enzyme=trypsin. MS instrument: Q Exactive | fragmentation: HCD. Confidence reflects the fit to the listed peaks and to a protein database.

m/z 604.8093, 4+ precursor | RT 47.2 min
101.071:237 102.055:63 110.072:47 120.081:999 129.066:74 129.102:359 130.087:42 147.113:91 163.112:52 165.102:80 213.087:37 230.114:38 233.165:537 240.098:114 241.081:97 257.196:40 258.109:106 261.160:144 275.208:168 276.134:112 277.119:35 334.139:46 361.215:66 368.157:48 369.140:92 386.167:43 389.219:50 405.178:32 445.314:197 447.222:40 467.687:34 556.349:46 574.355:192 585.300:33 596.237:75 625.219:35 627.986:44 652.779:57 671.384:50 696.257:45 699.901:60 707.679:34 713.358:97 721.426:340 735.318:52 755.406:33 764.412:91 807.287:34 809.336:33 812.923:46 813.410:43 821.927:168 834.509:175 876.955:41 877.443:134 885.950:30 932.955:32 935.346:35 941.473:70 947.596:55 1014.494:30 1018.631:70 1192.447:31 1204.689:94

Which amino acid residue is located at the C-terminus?
Lysine, i.e. K.

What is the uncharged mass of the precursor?
The value is 2415.208 Da, the product of (m/z − 1.00728) and 4.

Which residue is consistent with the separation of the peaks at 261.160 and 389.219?
The residue matching the gap of 128.059 is glutamine (Q), residue mass 128.059.

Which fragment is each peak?
147.113 y1 | 275.208 y2 | 445.314 y4 | 574.355 y5 | 721.426 y6 | 361.215 y6(2+) | 834.509 y7 | 947.596 y8 | 1018.631 y9 | 1204.689 y11 | 671.384 y12(2+) | 764.412 y14(2+) | 821.927 y15(2+) | 885.950 y16(2+) | 261.160 b2 | 389.219 b3 | 735.318 b13(2+) | 129.102 y1-18 | 130.087 y1-17 | 257.196 y2-18 | 556.349 y5-18 | 755.406 y14-18(2+) | 812.923 y15-18(2+) | 813.410 y15-17(2+) | 876.955 y16-18(2+) | 877.443 y16-17(2+) | 941.473 y17-17(2+) | 233.165 a2 | 230.114 internal-QE-28 | 240.098 internal-QE-18 | 258.109 internal-QE | 276.134 internal-FQ | 277.119 internal-FE | 334.139 internal-FEG | 368.157 internal-QEQ-18 | 386.167 internal-QEQ | 405.178 internal-FQE | 447.222 internal-LFEG | 101.071 immonium Q | 102.055 immonium E | 110.072 immonium H | 120.081 immonium F

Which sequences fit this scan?
1. LFQEQQN(+0.98)EGHGEALLFEGIKK | 95%

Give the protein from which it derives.
Protein-arginine deiminase type-4 (PADI4, Q9UM07), residues 500 to 520.

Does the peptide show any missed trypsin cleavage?
1, on the C-terminal side of K20.

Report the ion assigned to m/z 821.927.
The signal at m/z 821.927 corresponds to y15(2+), namely the last 15 residues (NEGHGEALLFEGIKK), charge 2+.

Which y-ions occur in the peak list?
y1, y2, y4, y5, y6, y7, y8, y9, y11, y12, y14, y15 and y16.